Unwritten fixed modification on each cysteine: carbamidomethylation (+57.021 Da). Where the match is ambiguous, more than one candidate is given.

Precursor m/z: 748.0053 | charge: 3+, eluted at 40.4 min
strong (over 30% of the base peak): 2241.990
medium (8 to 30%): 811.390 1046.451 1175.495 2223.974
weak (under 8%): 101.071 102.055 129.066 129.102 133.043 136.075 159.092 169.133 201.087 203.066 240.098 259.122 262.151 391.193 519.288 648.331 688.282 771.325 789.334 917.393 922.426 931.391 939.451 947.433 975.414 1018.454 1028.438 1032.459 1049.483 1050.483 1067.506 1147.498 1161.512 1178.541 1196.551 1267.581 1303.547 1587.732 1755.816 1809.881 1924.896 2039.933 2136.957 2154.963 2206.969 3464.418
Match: SDDDRVTWAEQQYEKERS
Confidence: 99%
PTMs: none; Formula: C93H140N28O37; Calculated mass: 2240.9934 Da; Error: +0.3 ppm; Measured neutral mass: 2240.994 Da; Order not fixed by the main ion series: R5-V6
Fragment ions:
101.071 → Q immonium
102.055 → E immonium
136.075 → Y immonium
159.092 → W immonium
201.087 → internal-AE
203.066 → b2
262.151 → y2
391.193 → y3
519.288 → y4
648.331 → y5
688.282 → b6
771.325 → b7-H2O
789.334 → b7
811.390 → y6
917.393 → b15-H2O(2+)
922.426 → y7-NH3
939.451 → y7
975.414 → b8
1018.454 → a9
1028.438 → b9-H2O
1046.451 → b9
1050.483 → y8-NH3
1067.506 → y8
1147.498 → a10
1175.495 → b10
1178.541 → y9-H2O
1196.551 → y9
1267.581 → y10
1303.547 → b11
1809.881 → y14
1924.896 → y15
2039.933 → y16
2136.957 → b17
2154.963 → y17
2241.990 → parent

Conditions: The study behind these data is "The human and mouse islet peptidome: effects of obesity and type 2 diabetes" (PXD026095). Species in the dataset: Homo sapiens and Mus musculus. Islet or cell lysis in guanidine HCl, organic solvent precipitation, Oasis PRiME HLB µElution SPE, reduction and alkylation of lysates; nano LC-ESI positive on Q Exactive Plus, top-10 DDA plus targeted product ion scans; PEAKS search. The workflow contained no protease digestion step.